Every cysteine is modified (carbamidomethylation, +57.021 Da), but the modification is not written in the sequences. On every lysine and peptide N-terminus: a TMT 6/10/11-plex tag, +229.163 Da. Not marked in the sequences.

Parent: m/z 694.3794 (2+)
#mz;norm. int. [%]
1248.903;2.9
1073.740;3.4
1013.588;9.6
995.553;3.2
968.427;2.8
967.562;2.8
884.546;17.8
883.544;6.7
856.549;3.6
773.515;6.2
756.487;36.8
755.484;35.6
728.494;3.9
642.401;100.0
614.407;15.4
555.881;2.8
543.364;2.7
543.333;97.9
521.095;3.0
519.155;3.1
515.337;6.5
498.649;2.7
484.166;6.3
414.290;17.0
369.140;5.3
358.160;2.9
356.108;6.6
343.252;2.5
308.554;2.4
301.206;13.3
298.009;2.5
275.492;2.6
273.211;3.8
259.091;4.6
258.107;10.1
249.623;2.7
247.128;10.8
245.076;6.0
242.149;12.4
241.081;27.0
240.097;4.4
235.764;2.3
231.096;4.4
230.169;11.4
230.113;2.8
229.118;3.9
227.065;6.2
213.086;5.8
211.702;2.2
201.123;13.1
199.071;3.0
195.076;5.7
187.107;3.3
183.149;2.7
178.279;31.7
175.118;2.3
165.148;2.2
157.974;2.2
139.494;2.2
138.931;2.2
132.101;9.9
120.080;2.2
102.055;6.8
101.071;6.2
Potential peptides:
1. ALEVLQEEDL	99%
Modified residues: only the fixed ones
Molecular formula: C58[13C]4H103N12[15N]O22
Backbone bonds with an ion: 8 of 9
Stretches of unproven order: none
Peaks accounted for:
mz,ion
101.07,Q immonium
102.06,E immonium
132.10,y1
227.07,int. ED-18
229.12,y2-18
230.11,int. QE-28
230.17,cleaved tag
231.10,int. EE-28
240.10,int. QE-18
241.08,int. EE-18
242.15,int. LQ
245.08,int. ED
247.13,y2
258.11,int. QE
259.09,int. EE
273.21,a1
301.21,b1
358.16,y3-18
414.29,b2
515.34,a3
543.33,b3
614.41,a4
642.40,b4
755.48,b5
883.54,b6
995.55,b7-17

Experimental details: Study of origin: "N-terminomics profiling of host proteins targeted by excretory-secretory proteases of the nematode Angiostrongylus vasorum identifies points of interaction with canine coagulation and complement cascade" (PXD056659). Species in the dataset: Canis lupus familiaris and Angiostrongylus vasorum. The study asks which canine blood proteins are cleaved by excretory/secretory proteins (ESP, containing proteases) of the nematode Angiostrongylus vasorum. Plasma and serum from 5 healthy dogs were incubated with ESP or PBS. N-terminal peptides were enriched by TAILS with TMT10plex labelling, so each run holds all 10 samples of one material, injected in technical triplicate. Conditions of this sample: material: serum; health: healthy; tmt channels: Angiostrongylus vasorum ESP-treated and PBS control, 5 dogs each; extract: post-polymer N-terminal peptides (TAILS). The enzyme used for digestion was trypsin. The mass spectrometer used was Orbitrap Fusion Lumos, with HCD as the fragmentation method.